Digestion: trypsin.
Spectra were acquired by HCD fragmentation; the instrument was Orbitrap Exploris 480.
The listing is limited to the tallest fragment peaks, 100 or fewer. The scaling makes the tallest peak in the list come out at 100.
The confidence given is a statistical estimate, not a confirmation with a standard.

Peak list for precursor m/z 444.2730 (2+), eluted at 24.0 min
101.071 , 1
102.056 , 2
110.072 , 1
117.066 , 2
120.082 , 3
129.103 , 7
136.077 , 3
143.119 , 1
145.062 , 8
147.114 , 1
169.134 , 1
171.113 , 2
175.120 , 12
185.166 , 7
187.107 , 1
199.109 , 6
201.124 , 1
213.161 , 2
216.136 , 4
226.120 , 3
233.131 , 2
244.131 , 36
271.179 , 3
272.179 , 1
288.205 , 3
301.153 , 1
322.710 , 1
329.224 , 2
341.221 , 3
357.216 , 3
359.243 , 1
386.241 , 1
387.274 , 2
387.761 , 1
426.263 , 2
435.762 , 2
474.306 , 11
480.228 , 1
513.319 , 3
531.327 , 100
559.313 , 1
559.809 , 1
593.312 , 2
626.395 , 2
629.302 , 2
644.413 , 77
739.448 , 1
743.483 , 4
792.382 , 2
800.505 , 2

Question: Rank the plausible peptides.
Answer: SGVIGSVLR (confidence 99%)

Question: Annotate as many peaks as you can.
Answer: 117.066 -> a2 | 143.119 -> int IG-CO | 145.062 -> b2 | 171.113 -> int IG | 175.120 -> y1 | 185.166 -> int VI-CO | 187.107 -> int SV | 213.161 -> int VI | 216.136 -> a3 | 226.120 -> b3-H2O | 244.131 -> b3 | 271.179 -> y2-NH3 | 288.205 -> y2 | 322.710 -> y6++ | 357.216 -> b4 | 387.274 -> y3 | 435.762 -> prec-NH3++ | 474.306 -> y4 | 513.319 -> y5-H2O | 531.327 -> y5 | 644.413 -> y6 | 743.483 -> y7 | 800.505 -> y8